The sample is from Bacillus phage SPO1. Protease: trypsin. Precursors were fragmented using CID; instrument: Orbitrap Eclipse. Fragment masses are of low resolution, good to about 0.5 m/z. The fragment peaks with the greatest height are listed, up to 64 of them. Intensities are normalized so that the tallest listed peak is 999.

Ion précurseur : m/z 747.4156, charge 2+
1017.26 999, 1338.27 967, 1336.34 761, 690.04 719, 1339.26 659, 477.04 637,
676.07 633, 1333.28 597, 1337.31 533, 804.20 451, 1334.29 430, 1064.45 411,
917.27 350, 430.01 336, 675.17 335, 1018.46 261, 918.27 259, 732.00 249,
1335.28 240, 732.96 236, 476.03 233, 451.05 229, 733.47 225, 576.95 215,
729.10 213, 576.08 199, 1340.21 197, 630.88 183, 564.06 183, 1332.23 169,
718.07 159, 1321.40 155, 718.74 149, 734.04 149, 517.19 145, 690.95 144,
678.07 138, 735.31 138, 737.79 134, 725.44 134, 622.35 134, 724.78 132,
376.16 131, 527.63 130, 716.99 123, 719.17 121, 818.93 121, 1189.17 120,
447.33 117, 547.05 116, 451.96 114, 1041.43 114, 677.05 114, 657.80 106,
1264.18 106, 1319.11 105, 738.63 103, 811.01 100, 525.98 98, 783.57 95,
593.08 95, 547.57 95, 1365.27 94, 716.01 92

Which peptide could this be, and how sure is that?
(tmtpro)-GDVVEIFPASR (confidence 95%)

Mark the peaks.
430.01 = y4, 477.04 = b2, 576.08 = b3, 576.95 = y5, 675.17 = b4, 690.04 = y6, 690.95 = y6 isotope, 804.20 = b5, 917.27 = b6, 918.27 = y8, 1017.26 = y9, 1018.46 = y9 isotope, 1064.45 = b7

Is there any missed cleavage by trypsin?
No site was missed.

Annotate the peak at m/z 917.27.
m/z 917.27 is identified as b6, representing the first 6 residues (GDVVEI), charge 1+.